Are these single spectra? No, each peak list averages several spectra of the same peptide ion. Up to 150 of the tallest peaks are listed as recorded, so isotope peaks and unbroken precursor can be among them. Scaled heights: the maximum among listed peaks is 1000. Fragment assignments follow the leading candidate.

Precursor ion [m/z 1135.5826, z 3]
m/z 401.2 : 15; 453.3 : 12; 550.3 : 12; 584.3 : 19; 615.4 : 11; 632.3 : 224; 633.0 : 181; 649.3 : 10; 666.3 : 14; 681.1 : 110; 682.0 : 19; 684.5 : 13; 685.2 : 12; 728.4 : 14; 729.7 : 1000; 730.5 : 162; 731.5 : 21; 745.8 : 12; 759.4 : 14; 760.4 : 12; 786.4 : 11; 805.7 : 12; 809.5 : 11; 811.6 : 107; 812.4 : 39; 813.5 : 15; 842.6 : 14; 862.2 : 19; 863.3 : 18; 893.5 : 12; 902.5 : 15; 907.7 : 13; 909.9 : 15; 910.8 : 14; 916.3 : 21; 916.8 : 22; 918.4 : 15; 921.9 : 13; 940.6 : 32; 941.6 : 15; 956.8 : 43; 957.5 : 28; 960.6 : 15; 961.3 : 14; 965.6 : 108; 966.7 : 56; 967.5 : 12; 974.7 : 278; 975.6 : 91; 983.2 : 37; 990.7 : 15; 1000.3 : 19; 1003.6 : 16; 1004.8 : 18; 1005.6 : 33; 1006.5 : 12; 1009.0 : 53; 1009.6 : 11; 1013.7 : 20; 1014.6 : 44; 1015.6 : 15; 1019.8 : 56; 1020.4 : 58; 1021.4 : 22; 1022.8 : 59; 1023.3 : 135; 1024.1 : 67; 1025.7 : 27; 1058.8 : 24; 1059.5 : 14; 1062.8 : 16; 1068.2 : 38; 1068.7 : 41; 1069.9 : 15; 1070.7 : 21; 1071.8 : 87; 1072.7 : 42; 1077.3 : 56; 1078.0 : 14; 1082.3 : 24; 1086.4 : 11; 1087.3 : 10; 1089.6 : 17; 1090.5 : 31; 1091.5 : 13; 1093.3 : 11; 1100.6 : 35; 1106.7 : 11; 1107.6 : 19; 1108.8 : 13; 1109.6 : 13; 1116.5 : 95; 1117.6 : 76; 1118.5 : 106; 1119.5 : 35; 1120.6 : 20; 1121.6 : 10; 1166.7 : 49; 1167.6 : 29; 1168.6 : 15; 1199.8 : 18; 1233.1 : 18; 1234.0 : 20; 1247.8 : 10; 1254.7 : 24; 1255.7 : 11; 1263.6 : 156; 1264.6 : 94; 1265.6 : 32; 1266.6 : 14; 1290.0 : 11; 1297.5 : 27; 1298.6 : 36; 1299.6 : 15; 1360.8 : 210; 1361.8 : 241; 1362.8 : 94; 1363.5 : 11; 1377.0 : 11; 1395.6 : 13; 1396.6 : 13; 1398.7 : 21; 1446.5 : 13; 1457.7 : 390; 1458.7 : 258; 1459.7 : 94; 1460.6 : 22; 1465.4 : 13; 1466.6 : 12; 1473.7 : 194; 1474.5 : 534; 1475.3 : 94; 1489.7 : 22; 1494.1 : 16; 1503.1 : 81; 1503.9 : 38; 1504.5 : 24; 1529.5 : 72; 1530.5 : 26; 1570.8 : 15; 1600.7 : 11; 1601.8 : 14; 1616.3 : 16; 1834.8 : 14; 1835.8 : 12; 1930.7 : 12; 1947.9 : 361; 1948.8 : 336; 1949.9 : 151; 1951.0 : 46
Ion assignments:
811.6 → y7
940.6 → y8
1166.7 → y10
1457.7 → y13
729.7 → y13++
1473.7 → y26++
1116.5 → y30+++
1947.9 → b18
974.7 → b18++
1297.5 → b24++
1503.1 → b28++
1090.5 → b11-NH3
965.6 → b18-H2O++
632.3 → b12++ or y11++
681.1 → b13++ or y12++
1023.3 → y18++ or b19++
1071.8 → y19++ or b20++
1263.6 → y11 or b12
1360.8 → y12 or b13
812.4 → y7 isotope
941.6 → y8 isotope
1091.5 → b11-NH3 isotope
1167.6 → y10 isotope
1458.7 → y13 isotope
1948.8 → b18 isotope
ID: GSSVQPQPVQVRPSEEELPPPPEEPVTLPER
Estimated confidence: near certain
Modifications: none
Chemical formula: C149H238N40O51
Monoisotopic mass: 3403.7260 Da
Share of listed intensity explained: 50%
Cleavages seen: 7 of 30
Order not shown by the fragments: S2-Q5, P6-L18, P22-E23, P25-L28, P29-R31

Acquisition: The sample material stems from Rattus norvegicus. Fragmentation technique: CID. Fragment masses are of low resolution, good to about 0.5 m/z.